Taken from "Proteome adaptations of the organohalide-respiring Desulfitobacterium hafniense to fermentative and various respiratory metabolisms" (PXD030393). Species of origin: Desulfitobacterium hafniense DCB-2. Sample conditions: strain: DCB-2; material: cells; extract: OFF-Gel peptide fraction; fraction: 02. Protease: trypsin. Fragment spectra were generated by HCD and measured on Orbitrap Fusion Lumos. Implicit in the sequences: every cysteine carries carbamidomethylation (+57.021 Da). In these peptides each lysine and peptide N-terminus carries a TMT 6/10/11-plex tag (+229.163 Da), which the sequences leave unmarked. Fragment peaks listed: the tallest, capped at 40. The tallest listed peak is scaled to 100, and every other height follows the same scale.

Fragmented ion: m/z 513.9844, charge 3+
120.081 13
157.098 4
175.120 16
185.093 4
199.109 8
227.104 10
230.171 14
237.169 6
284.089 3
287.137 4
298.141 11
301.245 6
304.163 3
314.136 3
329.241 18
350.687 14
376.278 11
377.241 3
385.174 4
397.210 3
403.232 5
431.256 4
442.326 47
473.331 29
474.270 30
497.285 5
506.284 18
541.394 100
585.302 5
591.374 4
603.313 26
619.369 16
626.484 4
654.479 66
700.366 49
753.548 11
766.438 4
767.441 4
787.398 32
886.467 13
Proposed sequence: VLVIVSPEAVER
Assignment confidence: very strong
Competing matches: none close
Mods: only the fixed ones; Precursor error: +5.1 ppm; Matched intensity: 81%; Bond coverage: 11 of 11; Source protein: Hydrogenase expression/formation protein HypE (Dhaf_3633, B8FQW3); Protein positions: 267-278; Measured neutral mass: 1538.931 Da
Explained peaks:
120.081 13 unassigned
157.098 4 internal SP-CO
175.120 16 y1
185.093 4 internal SP
199.109 8 internal PE-CO
227.104 10 internal PE
230.171 14 cleaved tag
237.169 6 unassigned
284.089 3 unassigned
287.137 4 y2-NH3
298.141 11 internal PEA
301.245 6 a1
304.163 3 y2
314.136 3 internal SPE
329.241 18 b1
350.687 14 y6(2+)
376.278 11 unassigned
377.241 3 unassigned
385.174 4 internal SPEA
397.210 3 internal PEAV
403.232 5 y3
431.256 4 unassigned
442.326 47 b2
473.331 29 unassigned
474.270 30 y4
497.285 5 unassigned
506.284 18 unassigned
541.394 100 b3
585.302 5 y5-H2O
591.374 4 unassigned
603.313 26 y5
619.369 16 unassigned
626.484 4 a4
654.479 66 b4
700.366 49 y6
753.548 11 b5
766.438 4 unassigned
767.441 4 unassigned
787.398 32 y7
886.467 13 y8